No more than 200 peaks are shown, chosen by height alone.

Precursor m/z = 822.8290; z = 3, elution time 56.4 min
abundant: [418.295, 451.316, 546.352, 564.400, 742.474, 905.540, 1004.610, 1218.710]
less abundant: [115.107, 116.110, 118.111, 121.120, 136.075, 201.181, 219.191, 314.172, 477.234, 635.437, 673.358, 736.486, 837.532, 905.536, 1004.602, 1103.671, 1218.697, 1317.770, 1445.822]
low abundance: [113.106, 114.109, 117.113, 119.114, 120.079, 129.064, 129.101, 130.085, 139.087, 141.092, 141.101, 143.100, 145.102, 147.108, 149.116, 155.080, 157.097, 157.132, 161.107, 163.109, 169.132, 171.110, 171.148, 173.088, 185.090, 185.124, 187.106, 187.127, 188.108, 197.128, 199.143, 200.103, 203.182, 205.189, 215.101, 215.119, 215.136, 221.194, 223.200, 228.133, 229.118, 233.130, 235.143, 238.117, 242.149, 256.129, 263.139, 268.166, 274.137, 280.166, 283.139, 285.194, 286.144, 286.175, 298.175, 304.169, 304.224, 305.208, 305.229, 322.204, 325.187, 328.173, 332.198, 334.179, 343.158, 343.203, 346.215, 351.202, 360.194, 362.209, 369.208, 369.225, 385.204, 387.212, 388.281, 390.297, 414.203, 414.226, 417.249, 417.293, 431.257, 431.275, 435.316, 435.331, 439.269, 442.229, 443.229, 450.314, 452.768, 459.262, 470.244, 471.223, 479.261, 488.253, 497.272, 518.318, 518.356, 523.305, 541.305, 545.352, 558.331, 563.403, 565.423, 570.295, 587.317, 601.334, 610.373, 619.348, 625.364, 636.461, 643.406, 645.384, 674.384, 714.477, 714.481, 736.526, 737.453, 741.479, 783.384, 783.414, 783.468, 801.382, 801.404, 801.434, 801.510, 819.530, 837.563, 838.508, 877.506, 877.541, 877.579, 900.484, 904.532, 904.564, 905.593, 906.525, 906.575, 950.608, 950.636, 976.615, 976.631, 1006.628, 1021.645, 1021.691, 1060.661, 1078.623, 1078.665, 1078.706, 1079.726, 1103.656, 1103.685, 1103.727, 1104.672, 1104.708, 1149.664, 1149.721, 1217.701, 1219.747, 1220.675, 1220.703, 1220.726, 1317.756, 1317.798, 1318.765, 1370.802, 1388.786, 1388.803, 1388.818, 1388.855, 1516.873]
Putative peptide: [iTRAQ8plex]-IQPVYVVDVAGALTTALK[iTRAQ8plex] (confident)
Mods: an iTRAQ 8-plex tag on the N-terminus and an iTRAQ 8-plex tag on K18; Formula: C100[13C]14H192N26[15N]2O31; Precursor mass error: -2.7 ppm; Explained intensity: 66%; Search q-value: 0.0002; Protein: NAD-dependent epimerase/dehydratase domain-containing protein (Ahy_B02g058827, A0A445AFH3)
Peaks accounted for: y1 = 451.32, y2 = 564.40, y3 = 635.44, y4 = 736.49, y5 = 837.53, y6 = 950.61, y7 = 1021.65, y8 = 1078.67, y9 = 1149.72, b1 = 418.30, b2 = 546.35, b3 = 643.41, b4 = 742.47, b5 = 905.54, b6 = 1004.61, b7 = 1103.67, b8 = 1218.70, b9 = 1317.77, b10 = 1388.80, b11 = 1445.82, b12 = 1516.87, y8-H2O = 1060.66, b10-H2O = 1370.80, a1 = 390.30, a2 = 518.36, a4 = 714.48, a5 = 877.54, a6 = 976.62, int. AG = 129.06, int. PV-CO = 169.13, int. VA = 171.11, int. VV-CO = 171.15, int. VD-CO = 187.11, int. PV = 197.13, int. VV = 199.14, int. AGA = 200.10, int. VD = 215.10, int. LT = 215.14, int. VAG = 228.13, int. VY-CO = 235.14, int. GAL = 242.15, int. TTA-H2O = 256.13, int. VY = 263.14, int. ALT-H2O = 268.17, int. TTA = 274.14, int. ALT = 286.18, int. VVD = 314.17, int. QPV = 325.19, int. DVAG = 343.16, int. PVY = 360.19, int. VYV = 362.21, int. VDVA = 385.20, int. PVYV = 459.26, int. YVVD = 477.23, int. PVYVVD = 673.36, imm Y = 136.08, reporter ion = 113.11, reporter ion = 114.11, reporter ion = 115.11, reporter ion = 116.11, reporter ion = 117.11, reporter ion = 118.11, reporter ion = 119.11, reporter ion = 121.12, int. VD-CO 13C = 188.11, b7 13C = 1104.67, b9 13C = 1318.77

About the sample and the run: Sample origin: Arachis hypogaea. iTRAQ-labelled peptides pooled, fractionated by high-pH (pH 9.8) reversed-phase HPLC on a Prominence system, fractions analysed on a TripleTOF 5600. Conditions of this sample: run type: fraction series; material: shell; extract: high-pH reversed-phase peptide fraction; itraq channels: mixed treatment conditions. Cleaved with trypsin. Spectra were acquired on TripleTOF 5600.